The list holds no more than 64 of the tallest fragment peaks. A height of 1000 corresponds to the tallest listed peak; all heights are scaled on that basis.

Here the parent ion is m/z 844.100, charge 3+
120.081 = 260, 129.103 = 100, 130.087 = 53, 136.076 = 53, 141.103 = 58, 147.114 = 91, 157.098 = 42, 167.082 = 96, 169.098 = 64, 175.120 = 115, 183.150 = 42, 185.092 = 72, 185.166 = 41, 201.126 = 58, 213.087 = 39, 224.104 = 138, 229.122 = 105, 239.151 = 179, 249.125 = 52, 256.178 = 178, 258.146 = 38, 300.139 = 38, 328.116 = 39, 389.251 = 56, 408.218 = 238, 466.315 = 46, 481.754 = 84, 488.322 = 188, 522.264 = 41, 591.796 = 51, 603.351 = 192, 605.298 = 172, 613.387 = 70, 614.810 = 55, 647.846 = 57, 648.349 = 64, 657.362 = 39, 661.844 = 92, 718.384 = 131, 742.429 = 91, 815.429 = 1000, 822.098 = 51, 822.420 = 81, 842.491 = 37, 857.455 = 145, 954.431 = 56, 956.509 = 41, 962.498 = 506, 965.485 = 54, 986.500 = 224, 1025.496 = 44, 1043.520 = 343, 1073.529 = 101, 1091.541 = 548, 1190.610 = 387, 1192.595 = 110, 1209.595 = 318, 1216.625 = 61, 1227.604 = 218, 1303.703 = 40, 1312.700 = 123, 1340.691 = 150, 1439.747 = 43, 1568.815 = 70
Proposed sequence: VRPLFEDEGPSIVEFPDDVTLR (secure, 99%)
Mods: none | Molecular formula: C114H176N28O37 | Observed mass: 2529.278 Da
Assigned peaks: {"y1": 175.120, "y3": 389.251, "y4": 488.322, "y5": 603.351, "y6": 718.384, "y7": 815.429, "y7^2+": 408.218, "y8": 962.498, "y8^2+": 481.754, "y9": 1091.541, "y10": 1190.610, "y11": 1303.703, "b2": 256.178, "b4": 466.315, "b5": 613.387, "b6": 742.429, "b7": 857.455, "b8": 986.500, "b9": 1043.520, "b9^2+": 522.264, "b11": 1227.604, "b12": 1340.691, "b13": 1439.747, "b14": 1568.815, "y9-18": 1073.529, "b2-17": 239.151, "b11-18": 1209.595, "b11-18^2+": 605.298, "b12-18^2+": 661.844, "a12": 1312.700, "int(PS-28)": 157.098, "int(PS-18)": 167.082, "int(PS)": 185.092, "int(SI)": 201.126, "int(PD)": 213.087, "int(PDD)": 328.116, "imm(F)": 120.081}

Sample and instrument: Cleavage enzyme: trypsin. Fragmentation was done with HCD.